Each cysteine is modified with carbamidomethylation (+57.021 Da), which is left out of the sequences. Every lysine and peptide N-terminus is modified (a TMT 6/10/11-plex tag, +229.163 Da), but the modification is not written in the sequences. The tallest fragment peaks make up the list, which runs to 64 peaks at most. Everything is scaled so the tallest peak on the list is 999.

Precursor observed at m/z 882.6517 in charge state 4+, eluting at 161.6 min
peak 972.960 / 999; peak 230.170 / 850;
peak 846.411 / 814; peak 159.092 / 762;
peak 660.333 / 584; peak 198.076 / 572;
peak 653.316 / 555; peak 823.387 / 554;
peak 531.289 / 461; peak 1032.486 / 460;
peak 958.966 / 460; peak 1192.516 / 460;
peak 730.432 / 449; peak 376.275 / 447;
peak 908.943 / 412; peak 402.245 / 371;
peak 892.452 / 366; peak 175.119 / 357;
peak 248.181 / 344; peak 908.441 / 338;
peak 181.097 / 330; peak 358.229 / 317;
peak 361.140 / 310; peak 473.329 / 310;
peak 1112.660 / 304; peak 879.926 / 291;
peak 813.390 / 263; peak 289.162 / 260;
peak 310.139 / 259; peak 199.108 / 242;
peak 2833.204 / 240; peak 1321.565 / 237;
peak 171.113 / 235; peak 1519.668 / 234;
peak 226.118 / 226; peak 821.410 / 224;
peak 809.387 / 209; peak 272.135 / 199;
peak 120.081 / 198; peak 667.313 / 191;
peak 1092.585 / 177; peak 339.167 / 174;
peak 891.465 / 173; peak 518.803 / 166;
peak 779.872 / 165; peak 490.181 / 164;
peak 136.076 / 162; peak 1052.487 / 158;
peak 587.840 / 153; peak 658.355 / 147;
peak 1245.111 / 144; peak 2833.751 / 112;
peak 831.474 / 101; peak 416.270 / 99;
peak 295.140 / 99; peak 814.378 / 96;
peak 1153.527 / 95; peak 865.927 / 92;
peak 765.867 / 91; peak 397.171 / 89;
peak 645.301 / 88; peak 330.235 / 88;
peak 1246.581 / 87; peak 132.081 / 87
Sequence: QWNYACM(+15.99)PTPQSLGEPTECWWEEINR
Estimated probability: 0.90
Elemental formula: C152[13C]4H224N39[15N]O48S3; Mass error: +5.5 ppm; Bonds covered: 15 of 25; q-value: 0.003; Protein: Dermatopontin (DPT, Q07507); Protein positions: 72-97; Precursor neutral mass: 3526.578 Da; Order not fixed by the main ion series: W2-N3, M7-E15, P16-T17
Fragment assignments: imm Y = 136.08, imm W = 159.09, y1 = 175.12, intact tag = 230.17, y2-NH3 = 272.14, y2 = 289.16, a1 = 330.24, b1 = 358.23, y3 = 402.25, y4 = 531.29, b3 = 658.36, y5 = 660.33, b4 = 821.41, y6 = 846.41, b5 = 892.45, y7 = 1032.49, b6 = 1052.49, y8 = 1192.52, y9 = 1321.57, y11 = 1519.67

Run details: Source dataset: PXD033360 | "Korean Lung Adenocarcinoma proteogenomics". The biological source of the sample is Homo sapiens. Sample details: material: lung tissue; clinical group: never-smoker lung adenocarcinoma without EGFR or ALK alteration; extract: tryptic peptides, high-pH reversed-phase fraction, global proteome; fraction: 11. Enzyme used for proteolysis: trypsin. Setup: Q Exactive, HCD.